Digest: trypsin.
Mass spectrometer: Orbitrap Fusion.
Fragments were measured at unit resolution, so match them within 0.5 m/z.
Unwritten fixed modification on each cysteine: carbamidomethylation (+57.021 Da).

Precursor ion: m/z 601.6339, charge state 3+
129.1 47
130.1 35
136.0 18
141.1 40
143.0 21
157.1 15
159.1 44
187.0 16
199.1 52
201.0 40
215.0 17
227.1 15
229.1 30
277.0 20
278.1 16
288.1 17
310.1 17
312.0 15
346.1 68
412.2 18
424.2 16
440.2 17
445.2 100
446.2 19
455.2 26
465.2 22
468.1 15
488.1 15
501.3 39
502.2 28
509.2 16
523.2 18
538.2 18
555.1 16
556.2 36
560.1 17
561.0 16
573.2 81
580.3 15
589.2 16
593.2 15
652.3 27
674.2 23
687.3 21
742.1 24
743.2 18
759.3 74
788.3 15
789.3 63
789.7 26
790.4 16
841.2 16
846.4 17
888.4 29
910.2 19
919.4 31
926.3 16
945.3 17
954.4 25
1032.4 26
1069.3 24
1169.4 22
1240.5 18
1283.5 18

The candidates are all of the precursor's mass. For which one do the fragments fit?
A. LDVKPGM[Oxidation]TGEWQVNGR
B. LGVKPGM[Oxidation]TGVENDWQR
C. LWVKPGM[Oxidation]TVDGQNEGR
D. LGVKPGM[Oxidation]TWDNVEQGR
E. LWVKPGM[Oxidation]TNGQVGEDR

A, sequence LDVKPGM[Oxidation]TGEWQVNGR. b and y ions matched in the spectrum: 11 for A, 3 for B, 2 for C, 2 for D and 3 for E.

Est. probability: 99%
Peak labels: 445.2 (y4), 573.2 (y5), 759.3 (y6), 346.1 (y3), 159.1 (imm W), 201.0 (a2), 556.2 (y5-17), 229.1 (b2), 888.4 (y7), 674.2 (y12(2+)), 277.0 (b5(2+)), 446.2 (y4 M+1), 523.2 (b10(2+)), 215.0 (y2-17), 945.3 (y8), 310.1 (b3-18), 788.3 (y14(2+)), 157.1 (y1-18), 593.2 (b6-17)